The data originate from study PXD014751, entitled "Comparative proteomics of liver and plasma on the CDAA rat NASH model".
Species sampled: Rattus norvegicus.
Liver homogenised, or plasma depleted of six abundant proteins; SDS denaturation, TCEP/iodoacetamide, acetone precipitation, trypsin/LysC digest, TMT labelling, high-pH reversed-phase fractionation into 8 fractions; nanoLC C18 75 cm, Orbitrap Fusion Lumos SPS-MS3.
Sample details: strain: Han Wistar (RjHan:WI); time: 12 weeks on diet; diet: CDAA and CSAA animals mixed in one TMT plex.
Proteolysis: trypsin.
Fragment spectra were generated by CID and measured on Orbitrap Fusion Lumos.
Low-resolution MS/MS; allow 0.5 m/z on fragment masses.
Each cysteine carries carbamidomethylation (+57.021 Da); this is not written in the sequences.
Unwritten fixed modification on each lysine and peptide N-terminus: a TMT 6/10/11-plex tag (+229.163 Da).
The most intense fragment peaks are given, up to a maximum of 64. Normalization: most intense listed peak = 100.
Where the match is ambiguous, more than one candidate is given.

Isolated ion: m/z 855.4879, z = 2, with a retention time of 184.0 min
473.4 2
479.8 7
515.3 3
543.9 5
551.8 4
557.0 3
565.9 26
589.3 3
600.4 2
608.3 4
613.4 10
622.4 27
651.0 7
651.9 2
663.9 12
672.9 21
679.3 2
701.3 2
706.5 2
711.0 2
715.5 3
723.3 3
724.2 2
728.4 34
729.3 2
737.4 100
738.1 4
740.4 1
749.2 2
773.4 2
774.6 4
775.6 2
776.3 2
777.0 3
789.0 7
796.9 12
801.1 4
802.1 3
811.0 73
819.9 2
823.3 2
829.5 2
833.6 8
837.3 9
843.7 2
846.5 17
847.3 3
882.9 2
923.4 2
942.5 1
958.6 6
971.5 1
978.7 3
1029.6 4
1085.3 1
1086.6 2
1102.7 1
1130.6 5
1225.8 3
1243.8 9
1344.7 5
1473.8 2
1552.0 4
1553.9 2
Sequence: EKLEATITEFA - confident, 98%
Modifications: only the fixed ones
Cleavages seen: 8 of 10
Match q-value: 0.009
Residues the ladder does not order: E1-L3
Labelled peaks:
m/z 829.5: b3
m/z 958.6: b4
m/z 1029.6: b5
m/z 1130.6: b6
m/z 565.9: b6 2+
m/z 1243.8: b7
m/z 622.4: b7 2+
m/z 1344.7: b8
m/z 672.9: b8 2+
m/z 1473.8: b9
m/z 737.4: b9 2+
m/z 811.0: b10 2+
m/z 1225.8: b7-H2O
m/z 613.4: b7-H2O 2+
m/z 663.9: b8-H2O 2+
m/z 728.4: b9-H2O 2+
m/z 846.5: p-H2O 2+